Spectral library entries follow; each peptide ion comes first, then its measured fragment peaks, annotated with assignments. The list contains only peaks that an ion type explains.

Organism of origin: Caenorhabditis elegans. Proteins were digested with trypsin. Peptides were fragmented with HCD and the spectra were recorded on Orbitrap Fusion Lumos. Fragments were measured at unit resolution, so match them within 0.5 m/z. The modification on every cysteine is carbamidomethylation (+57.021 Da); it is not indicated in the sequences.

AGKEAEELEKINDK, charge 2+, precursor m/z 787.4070
257.07 : 0.32 b3
368.28 : 0.17 b4-H2O
376.19 : 0.27 y3
386.22 : 0.48 b4
457.24 : 0.25 b5
489.28 : 0.23 y4
586.21 : 0.38 b6
599.44 : 0.17 y5-H2O
617.48 : 0.22 y5
659.36 : 0.28 y11²⁺
714.29 : 0.42 b13²⁺ or y12-H2O²⁺
723.41 : 0.54 y12²⁺
746.41 : 0.25 y6
751.93 : 0.39 y13²⁺
778.35 : 1.00 parent-H2O²⁺
859.43 : 0.22 y7
988.44 : 0.27 y8
1117.43 : 0.40 y9
1188.61 : 0.58 y10
1198.62 : 0.25 b11
1317.72 : 0.30 y11
ID confidence: 0.99

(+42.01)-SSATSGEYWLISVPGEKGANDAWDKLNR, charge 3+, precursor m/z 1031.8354
270.12 : 0.18 b3-H2O
371.26 : 0.12 b4-H2O
389.29 : 0.13 b4
458.26 : 0.12 b5-H2O
530.48 : 0.11 y4
662.38 : 0.11 b7
787.43 : 0.09 y14²⁺
825.41 : 0.10 b8
836.20 : 1.00 y15²⁺
885.70 : 0.17 y16²⁺
902.50 : 0.08 y7
929.32 : 0.45 y17²⁺
985.41 : 0.18 y18²⁺
1025.89 : 0.11 parent-H2O³⁺
1042.27 : 0.60 y19²⁺
1135.31 : 0.42 y20²⁺
1309.84 : 0.19 y23²⁺
1353.66 : 0.45 y24²⁺
ID confidence: 0.99

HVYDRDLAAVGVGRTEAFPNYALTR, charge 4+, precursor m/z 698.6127
209.22 : 0.14 a2
237.16 : 0.13 b2
393.83 : 0.04 b6²⁺
418.00 : 0.11 y7²⁺
450.41 : 0.04 b7²⁺
460.37 : 0.03 y4
485.96 : 0.09 b8²⁺
521.49 : 0.16 b9²⁺
570.89 : 0.07 b10²⁺
623.42 : 0.03 y5
737.43 : 0.03 y6
748.73 : 0.04 y13²⁺
826.80 : 0.33 y15²⁺
834.39 : 0.06 y7
835.47 : 0.03 y7 isotope
852.80 : 1.00 y23³⁺
876.09 : 0.07 y16²⁺
885.80 : 0.67 y24³⁺
906.14 : 0.08 b17²⁺
911.80 : 0.11 y17²⁺
947.10 : 0.04 y18²⁺
979.89 : 0.21 b18²⁺
1041.51 : 0.03 b9
1052.58 : 0.02 y9
ID confidence: 0.99

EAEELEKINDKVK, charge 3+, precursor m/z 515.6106
201.03 : 0.12 b2
246.14 : 0.12 y2
312.24 : 0.26 b3-H2O
374.30 : 0.14 y3
423.00 : 0.44 y7²⁺
441.17 : 0.18 b4-H2O
487.49 : 0.53 y8²⁺
489.30 : 0.11 y4
509.77 : 0.24 parent-H2O³⁺
544.04 : 1.00 y9²⁺
554.28 : 0.08 b5-H2O
603.40 : 0.31 y5
608.55 : 0.84 y10²⁺
673.05 : 0.68 y11²⁺
708.56 : 0.15 y12²⁺
716.54 : 0.23 y6
844.47 : 0.15 y7
845.46 : 0.08 y7 isotope
ID confidence: 0.99

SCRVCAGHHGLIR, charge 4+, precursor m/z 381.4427
202.74 : 0.19 b3²⁺
288.23 : 0.15 y2
298.17 : 0.81 y5²⁺
366.67 : 0.31 y6²⁺
395.62 : 0.21 y7²⁺
404.20 : 0.22 b3
426.07 : 0.47 y11³⁺
430.93 : 0.35 y8²⁺
458.35 : 1.00 y4
459.30 : 0.25 y4 isotope
479.37 : 0.79 y12³⁺
503.37 : 0.17 b4
510.84 : 0.15 y9²⁺
595.39 : 0.58 y5
ID confidence: 0.99